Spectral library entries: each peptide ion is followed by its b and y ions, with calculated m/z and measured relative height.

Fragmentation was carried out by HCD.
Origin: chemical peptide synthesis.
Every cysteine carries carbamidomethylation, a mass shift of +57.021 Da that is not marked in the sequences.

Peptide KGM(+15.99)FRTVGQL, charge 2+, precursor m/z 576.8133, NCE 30
<peaks>
• [132.102,11%] y1
• [186.124,9%] b2
• [260.160,14%] y2
• [317.182,9%] y3
• [333.159,5%] b3
• [416.250,1%] y4
• [418.726,16%] b7^2+
• [447.237,9%] b8^2+
• [480.228,2%] b4
• [511.266,100%] b9^2+
• [517.298,2%] y5
• [636.329,5%] b5
• [673.399,10%] y6
• [737.376,4%] b6
• [820.468,19%] y7
• [836.445,18%] b7
• [893.466,19%] b8
• [967.503,11%] y8
• [1021.525,8%] b9
• [1024.524,69%] y9
</peaks>

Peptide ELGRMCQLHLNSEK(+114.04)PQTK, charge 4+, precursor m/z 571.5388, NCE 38
<peaks>
• [147.113,13%] y1
• [237.140,16%] y4^2+
• [243.134,2%] b2
• [248.160,31%] y2
• [358.208,13%] y5^2+
• [376.219,8%] y3
• [456.257,5%] b4
• [473.272,100%] y4
• [563.268,15%] b9^2+
• [619.810,6%] b10^2+
• [648.339,2%] y10^2+
• [662.000,3%] y15^3+
• [676.832,9%] b11^2+
• [681.007,3%] y16^3+
• [715.410,11%] y5
• [720.348,7%] b12^2+
• [784.869,17%] b13^2+
• [875.386,6%] b7
• [931.484,5%] y7
• [988.470,16%] b8
• [1045.527,4%] y8
• [1125.529,5%] b9
• [1568.731,3%] b13
</peaks>

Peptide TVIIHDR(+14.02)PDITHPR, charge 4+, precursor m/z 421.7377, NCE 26
<peaks>
• [175.119,2%] y1
• [201.123,20%] b2
• [255.643,1%] y4^2+
• [272.172,8%] y2
• [314.207,2%] b3
• [374.200,2%] y9^3+
• [409.231,3%] y3
• [418.225,2%] y7^2+
• [419.886,96%] y10^3+
• [457.581,47%] y11^3+
• [495.276,77%] y12^3+
• [503.283,7%] y8^2+
• [510.278,2%] y4
• [528.299,10%] y13^3+
• [531.291,1%] b9^2+
• [560.797,28%] y9^2+
• [623.362,5%] y5
• [629.326,100%] y10^2+
• [685.868,21%] y11^2+
• [835.442,1%] y7
</peaks>

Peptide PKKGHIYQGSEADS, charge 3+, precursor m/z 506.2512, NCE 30
<peaks>
• [106.050,53%] y1
• [221.077,49%] y2
• [226.155,19%] b2
• [331.211,5%] b6^2+
• [412.742,6%] b7^2+
• [476.772,11%] b8^2+
• [505.283,17%] b9^2+
• [548.330,5%] b5
• [548.799,33%] b10^2+
• [613.320,100%] b11^2+
• [648.838,77%] b12^2+
• [661.414,9%] b6
• [706.352,86%] b13^2+
• [824.478,9%] b7
• [952.536,6%] b8
</peaks>

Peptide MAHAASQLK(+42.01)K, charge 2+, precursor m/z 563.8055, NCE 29
<peaks>
• [147.113,33%] y1
• [317.218,23%] y2
• [340.144,33%] b3
• [411.181,19%] b4
• [462.767,100%] y8^2+
• [482.218,8%] b5
• [498.285,17%] y9^2+
• [645.393,7%] y5
• [697.309,6%] b7
• [716.430,31%] y6
• [787.467,43%] y7
• [980.498,10%] b9
</peaks>